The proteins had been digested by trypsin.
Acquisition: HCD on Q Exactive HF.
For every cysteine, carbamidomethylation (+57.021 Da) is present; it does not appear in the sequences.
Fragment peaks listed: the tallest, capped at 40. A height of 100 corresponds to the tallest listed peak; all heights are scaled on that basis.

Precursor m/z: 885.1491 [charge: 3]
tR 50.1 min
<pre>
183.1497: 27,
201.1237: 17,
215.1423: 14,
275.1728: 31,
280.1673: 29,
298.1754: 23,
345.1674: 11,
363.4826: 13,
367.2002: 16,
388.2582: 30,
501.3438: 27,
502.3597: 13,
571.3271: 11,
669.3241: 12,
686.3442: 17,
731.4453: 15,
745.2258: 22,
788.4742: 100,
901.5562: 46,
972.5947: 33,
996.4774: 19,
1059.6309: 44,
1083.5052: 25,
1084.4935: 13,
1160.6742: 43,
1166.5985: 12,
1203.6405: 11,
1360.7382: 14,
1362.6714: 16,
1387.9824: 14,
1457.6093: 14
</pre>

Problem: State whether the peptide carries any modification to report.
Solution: No reportable modification.

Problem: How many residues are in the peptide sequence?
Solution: Length: 25 residues.

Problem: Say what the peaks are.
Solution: 275.1728 y3; 388.2582 y4; 501.3438 y5; 731.4453 y7; 788.4742 y8; 901.5562 y9; 972.5947 y10; 1059.6309 y11; 1160.6742 y12; 686.3442 b6; 996.4774 b8; 1083.5052 b9; 201.1237 y2-NH3; 669.3241 b6-NH3; 1362.6714 b12-H2O; 280.1673 internal SPI-H2O; 298.1754 internal SPI

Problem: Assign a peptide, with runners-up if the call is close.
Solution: SKENNIFYSPISITSALGMVLLGAK
Est. probability: 99%

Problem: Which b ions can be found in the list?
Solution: b6, b8 and b9.

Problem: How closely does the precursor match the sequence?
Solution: Computed m/z 885.1472, giving +2.2 ppm error.